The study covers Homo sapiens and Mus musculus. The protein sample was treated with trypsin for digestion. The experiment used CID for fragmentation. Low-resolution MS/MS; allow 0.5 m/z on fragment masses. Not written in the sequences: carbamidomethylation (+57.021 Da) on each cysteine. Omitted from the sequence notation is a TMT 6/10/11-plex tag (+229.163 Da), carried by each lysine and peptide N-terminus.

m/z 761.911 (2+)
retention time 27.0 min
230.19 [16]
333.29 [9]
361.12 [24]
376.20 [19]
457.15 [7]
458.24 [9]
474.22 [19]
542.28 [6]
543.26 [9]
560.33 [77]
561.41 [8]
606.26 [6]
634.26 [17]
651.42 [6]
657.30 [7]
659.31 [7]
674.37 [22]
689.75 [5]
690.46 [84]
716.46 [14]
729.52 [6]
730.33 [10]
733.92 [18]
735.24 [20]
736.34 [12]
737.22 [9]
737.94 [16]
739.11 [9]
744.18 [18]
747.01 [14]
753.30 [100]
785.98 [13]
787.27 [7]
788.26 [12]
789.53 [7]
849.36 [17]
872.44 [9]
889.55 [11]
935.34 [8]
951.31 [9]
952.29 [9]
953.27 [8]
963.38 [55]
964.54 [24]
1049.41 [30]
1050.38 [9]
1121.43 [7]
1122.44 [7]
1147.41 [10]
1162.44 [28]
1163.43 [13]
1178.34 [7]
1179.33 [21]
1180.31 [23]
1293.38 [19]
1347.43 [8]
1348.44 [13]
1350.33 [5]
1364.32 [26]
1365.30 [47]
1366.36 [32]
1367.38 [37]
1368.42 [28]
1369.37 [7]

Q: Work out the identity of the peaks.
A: y1 376.20, y3 560.33, y4 674.37, y6 889.55, y7 1049.41, y8 1162.44, b1 361.12, b2 474.22, b3 634.26, b5 849.36, b6 963.38, b8 1147.41, y3-H2O 542.28, y3-NH3 543.26, y4-NH3 657.30, y6-NH3 872.44, b2-NH3 457.15, a1 333.29, a3 606.26, a6 935.34, precursor-H2O^2+ 753.30, y3 isotope 561.41, b6 isotope 964.54, y7 isotope 1050.38, y8 isotope 1163.43

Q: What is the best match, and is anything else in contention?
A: MLCQSNPSK (high)

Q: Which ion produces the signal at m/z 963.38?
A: m/z: 963.38 | Ion: b6 | Description: the first 6 residues (MLCQSN), charge 1+

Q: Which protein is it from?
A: R86 (Serpinb9b, Q9DAV6, Mus musculus), residues 18 to 26 (not unique: other genes encoding it, 1).